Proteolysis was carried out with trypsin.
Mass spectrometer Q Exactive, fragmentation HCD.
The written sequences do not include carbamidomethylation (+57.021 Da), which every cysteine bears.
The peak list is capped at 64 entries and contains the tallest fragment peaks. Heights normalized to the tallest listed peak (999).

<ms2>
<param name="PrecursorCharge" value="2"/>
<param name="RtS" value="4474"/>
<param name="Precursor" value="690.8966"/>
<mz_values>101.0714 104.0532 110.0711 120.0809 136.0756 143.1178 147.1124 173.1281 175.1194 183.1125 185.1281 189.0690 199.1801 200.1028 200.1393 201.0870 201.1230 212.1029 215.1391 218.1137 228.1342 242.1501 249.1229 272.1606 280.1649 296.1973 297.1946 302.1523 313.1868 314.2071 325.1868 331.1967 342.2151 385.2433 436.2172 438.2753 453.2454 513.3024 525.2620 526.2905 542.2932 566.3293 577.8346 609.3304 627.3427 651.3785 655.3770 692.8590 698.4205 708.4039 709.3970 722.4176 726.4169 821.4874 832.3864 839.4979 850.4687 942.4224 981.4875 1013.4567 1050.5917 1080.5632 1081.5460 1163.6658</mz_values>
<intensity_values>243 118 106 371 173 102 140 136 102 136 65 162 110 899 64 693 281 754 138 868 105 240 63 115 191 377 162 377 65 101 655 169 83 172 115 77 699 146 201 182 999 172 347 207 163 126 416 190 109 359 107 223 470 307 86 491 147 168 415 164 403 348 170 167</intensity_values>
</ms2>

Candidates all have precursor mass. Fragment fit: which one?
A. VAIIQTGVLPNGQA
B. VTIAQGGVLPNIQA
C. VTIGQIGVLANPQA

The answer is B. Per candidate, the matched b and y ions number 2 for A, 13 for B and 4 for C.

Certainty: 0.99
Fragment assignments: 101.0714 imm Q | 173.1281 a2 | 183.1125 b2-H2O | 185.1281 int(IA) | 200.1028 y2-H2O | 200.1393 int(NI-CO) | 201.0870 y2-NH3 | 201.1230 b2 | 212.1029 int(PN) | 215.1391 int(TI) | 218.1137 y2 | 228.1342 int(NI) | 242.1501 int(IQ) | 296.1973 b3-H2O | 313.1868 y3-H2O | 314.2071 b3 | 325.1868 int(LPN) | 331.1967 y3 | 385.2433 b4 | 453.2454 int(PNIQ) | 513.3024 b5 | 525.2620 y5-NH3 | 542.2932 y5 | 609.3304 b7-H2O | 627.3427 b7 | 655.3770 y6 | 698.4205 a8 | 708.4039 b8-H2O | 726.4169 b8 | 821.4874 b9-H2O | 839.4979 b9 | 1050.5917 b11 | 1163.6658 b12